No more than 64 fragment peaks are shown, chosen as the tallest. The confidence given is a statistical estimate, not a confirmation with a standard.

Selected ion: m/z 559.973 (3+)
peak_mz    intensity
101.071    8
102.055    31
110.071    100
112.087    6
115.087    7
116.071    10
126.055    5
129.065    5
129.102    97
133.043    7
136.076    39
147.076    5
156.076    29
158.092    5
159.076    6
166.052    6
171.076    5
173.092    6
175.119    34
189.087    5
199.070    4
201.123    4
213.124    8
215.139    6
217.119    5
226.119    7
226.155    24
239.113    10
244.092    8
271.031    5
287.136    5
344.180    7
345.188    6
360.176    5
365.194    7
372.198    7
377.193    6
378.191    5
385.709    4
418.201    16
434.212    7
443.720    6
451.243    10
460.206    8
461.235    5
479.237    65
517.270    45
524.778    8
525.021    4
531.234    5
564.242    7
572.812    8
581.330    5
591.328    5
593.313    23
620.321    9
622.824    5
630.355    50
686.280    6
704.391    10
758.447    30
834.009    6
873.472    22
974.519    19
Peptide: [Gln->pyro-Glu]-QPRNPKTDKLVNER, probability 0.99
PTMs: cyclisation to pyroglutamate on the N-terminus
Calculated monoisotopic mass: 1676.8958 Da
Bonds covered: 9 of 13
Source protein: Sodium/potassium-transporting ATPase subunit alpha-1 (ATP1A1, P05023)
Taxon: Homo sapiens
Order not shown by the fragments: Q1-R3, P5-K6, N12-E13
Annotation:
m/z 101.071: immonium Q
m/z 102.055: immonium E
m/z 112.087: immonium R-17
m/z 158.092: y1-17
m/z 175.119: y1
m/z 287.136: y2-17
m/z 344.180: b6-17^2
m/z 365.194: b3
m/z 418.201: y3
m/z 479.237: b4
m/z 517.270: y4
m/z 524.778: b9^2
m/z 572.812: b10-17^2
m/z 581.330: b10^2
m/z 591.328: y10-18^2
m/z 630.355: y5
m/z 704.391: b6
m/z 758.447: y6
m/z 873.472: y7
m/z 974.519: y8

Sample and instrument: The sample originates from Homo sapiens. Fragmentation technique: HCD.